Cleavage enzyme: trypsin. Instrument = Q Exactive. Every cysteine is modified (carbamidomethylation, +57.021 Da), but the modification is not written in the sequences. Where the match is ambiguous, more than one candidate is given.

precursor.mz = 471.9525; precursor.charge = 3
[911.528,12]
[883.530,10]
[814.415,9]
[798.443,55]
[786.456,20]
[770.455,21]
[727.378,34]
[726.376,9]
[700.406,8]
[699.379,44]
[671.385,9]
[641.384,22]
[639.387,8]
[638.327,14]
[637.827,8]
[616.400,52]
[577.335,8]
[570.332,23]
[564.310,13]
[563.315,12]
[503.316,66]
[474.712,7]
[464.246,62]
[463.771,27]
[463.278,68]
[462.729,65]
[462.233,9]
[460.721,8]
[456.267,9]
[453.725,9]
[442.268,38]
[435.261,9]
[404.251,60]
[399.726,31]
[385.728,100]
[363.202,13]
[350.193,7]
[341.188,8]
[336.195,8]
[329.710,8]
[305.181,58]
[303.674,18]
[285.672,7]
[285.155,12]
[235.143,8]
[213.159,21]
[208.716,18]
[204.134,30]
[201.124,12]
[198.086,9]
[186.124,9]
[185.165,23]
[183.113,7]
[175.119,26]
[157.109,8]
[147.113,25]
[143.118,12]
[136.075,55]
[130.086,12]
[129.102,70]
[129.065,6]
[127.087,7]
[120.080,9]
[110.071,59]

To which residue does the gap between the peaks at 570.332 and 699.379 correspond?
The residue matching the gap of 129.047 is glutamate (E), residue mass 129.043.

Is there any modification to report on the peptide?
No.

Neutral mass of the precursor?
1412.836 Da, found by subtracting 1.00728 from the m/z and multiplying the difference by 3.

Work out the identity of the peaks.
127.087 b_2-NH3^2+
129.102 y_1-H2O
130.086 y_1-NH3
147.113 y_1
186.124 y_2-H2O
204.134 y_2
285.672 b_5^2+
305.181 y_3
341.188 b_6-H2O^2+
350.193 b_6^2+
399.726 b_7^2+
404.251 y_4
456.267 b_8^2+
503.316 y_5
564.310 y_11-NH3^2+
570.332 b_5
616.400 y_6
671.385 a_6
699.379 b_6
770.455 a_7
798.443 b_7
883.530 a_8
911.528 b_8

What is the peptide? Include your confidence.
- IRKGDEVIVVTGK | 99%

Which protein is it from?
Large ribosomal subunit protein uL24 (rplX, A0A081V0X5, Burkholderia cepacia), residues 4 to 16.

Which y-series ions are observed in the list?
y1, y2, y3, y4, y5 and y6.

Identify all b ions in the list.
b5, b6, b7 and b8.